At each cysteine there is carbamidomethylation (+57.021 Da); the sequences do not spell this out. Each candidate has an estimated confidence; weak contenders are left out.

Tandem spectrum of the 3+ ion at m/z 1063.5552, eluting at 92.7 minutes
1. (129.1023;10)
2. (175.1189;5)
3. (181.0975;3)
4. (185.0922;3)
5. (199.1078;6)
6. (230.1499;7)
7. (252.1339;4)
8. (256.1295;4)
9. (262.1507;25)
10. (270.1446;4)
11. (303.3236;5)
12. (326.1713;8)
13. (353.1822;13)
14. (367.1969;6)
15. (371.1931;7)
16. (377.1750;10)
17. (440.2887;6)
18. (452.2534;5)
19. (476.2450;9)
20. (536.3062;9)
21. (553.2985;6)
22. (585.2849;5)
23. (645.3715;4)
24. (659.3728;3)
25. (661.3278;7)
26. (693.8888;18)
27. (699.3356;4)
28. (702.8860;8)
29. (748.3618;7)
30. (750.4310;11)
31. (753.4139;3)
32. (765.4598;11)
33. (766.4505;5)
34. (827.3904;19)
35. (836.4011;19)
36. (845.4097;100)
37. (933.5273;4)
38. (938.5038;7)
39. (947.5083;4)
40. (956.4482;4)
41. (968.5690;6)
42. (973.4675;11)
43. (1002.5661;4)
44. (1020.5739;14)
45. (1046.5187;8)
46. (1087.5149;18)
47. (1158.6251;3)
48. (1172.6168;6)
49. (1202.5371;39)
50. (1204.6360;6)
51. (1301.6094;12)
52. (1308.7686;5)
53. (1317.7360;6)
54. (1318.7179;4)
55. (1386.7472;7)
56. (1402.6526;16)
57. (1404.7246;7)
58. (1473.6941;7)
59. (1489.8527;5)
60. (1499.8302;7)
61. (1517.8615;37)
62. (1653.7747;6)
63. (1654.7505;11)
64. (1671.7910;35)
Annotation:
175.1189	y1
181.0975	internal PT-H2O
185.0922	internal SP
199.1078	internal PT
230.1499	b2
252.1339	internal PTA-H2O
256.1295	internal PAS
262.1507	y2
270.1446	internal PTA
326.1713	internal PVE
353.1822	internal PASP
371.1931	internal PTAT
377.1750	y3
440.2887	b4
476.2450	y4
536.3062	internal PLPVE
553.2985	internal PASPSI
585.2849	internal PTATVD
659.3728	b13^2
661.3278	y6
693.8888	b14-H2O^2
702.8860	b14^2
748.3618	y7
750.4310	b15-H2O^2
765.4598	b7
827.3904	y8-H2O
836.4011	y16^2
845.4097	y8
933.5273	b9
956.4482	y9-NH3
973.4675	y9
1002.5661	b10-H2O
1020.5739	b10
1087.5149	y10
1172.6168	b23^2
1202.5371	y11
1301.6094	y12
1317.7360	b13
1386.7472	b14-H2O
1402.6526	y13
1473.6941	y14
1489.8527	a15
1499.8302	b15-H2O
1517.8615	b15
1653.7747	y16-H2O
1654.7505	y16-NH3
1671.7910	y16
Sequence: TKPLPVEPASPSISLPTATVDNQPSGQVDSR
Probability: 99%
Also possible: nothing close
Order not fixed by the main ion series: T1-K2, P3-L4, P5-E7, P8-A9, P11-I13, P16-T17, G26-Q27

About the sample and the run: Cleaved with trypsin. Ions fragmented via HCD.